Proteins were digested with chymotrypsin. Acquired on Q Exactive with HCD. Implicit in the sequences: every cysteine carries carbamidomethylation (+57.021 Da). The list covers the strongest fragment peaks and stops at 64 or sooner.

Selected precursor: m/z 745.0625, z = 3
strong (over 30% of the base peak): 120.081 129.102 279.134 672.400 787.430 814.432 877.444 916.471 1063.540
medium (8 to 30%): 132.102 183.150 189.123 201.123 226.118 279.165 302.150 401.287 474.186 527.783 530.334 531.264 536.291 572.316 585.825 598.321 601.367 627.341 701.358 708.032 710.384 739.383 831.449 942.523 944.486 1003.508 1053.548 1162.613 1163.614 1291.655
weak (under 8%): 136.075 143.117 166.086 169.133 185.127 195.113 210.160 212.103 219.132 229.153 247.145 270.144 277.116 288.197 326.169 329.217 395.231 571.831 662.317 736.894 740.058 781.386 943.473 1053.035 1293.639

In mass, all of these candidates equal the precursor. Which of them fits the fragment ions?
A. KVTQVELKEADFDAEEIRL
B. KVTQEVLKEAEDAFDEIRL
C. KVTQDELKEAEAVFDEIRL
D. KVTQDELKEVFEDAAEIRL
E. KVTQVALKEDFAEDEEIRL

D, which is KVTQDELKEVFEDAAEIRL. Matched b and y ions by option: 7 for A, 7 for B, 15 for C, 22 for D and 7 for E.

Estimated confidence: almost certain
Interpreted peaks:
y9	1063.54
immonium F	120.08
y7	787.43
y8	916.47
y6	672.40
b7	814.43
y17²⁺	1003.51
b9²⁺	536.29
y11	1291.66
y3	401.29
y5	601.37
p-NH3³⁺	739.38
y10 isotope	1163.61
y10	1162.61
b9-H2O	1053.55
b10²⁺	585.83
b8	942.52
b6	701.36
b9-NH3²⁺	527.78
int(VT)	201.12
y16-NH3²⁺	944.49
y1	132.10
y14²⁺	831.45
y4	530.33
int(TQDE)	474.19
y12²⁺	710.38
int(FE)	277.12
y18²⁺	1053.04
b13²⁺	781.39
b3	329.22
b2-H2O	210.16
int(VF)	247.15
y2	288.20